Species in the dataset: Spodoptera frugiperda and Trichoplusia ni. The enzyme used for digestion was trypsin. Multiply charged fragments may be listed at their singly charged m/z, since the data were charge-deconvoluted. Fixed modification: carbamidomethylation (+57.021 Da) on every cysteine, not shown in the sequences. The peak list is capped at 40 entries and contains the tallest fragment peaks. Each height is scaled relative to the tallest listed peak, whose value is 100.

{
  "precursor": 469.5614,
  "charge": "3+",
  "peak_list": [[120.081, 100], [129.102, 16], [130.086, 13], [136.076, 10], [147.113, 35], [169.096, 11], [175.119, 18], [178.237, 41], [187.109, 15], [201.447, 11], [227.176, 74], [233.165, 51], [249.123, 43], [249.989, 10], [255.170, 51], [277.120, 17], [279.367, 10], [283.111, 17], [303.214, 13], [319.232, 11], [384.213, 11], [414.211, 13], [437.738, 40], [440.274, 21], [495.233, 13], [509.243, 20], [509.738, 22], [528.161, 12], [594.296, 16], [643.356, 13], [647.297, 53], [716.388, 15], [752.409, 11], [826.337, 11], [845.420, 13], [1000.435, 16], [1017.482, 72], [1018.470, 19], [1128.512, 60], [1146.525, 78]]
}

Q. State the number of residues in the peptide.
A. Residue count: 11.

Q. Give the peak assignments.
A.
mz,ion
147.113,y1 +K
303.214,y2 +R
440.274,y3 +H
716.388,y5 +EF
845.420,y6 +E
1017.482,y8 +GD
509.243,y8++
1146.525,y9 +E
647.297,y10++ +F
129.102,y1-H2O
130.086,y1-NH3
414.211,y6-H2O++
1000.435,y8-NH3
1128.512,y9-H2O
233.165,a2
249.123,internal-FE-CO
277.120,internal-FE
120.081,imm(F)

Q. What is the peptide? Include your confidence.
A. IFEGDEEFHRK, 99%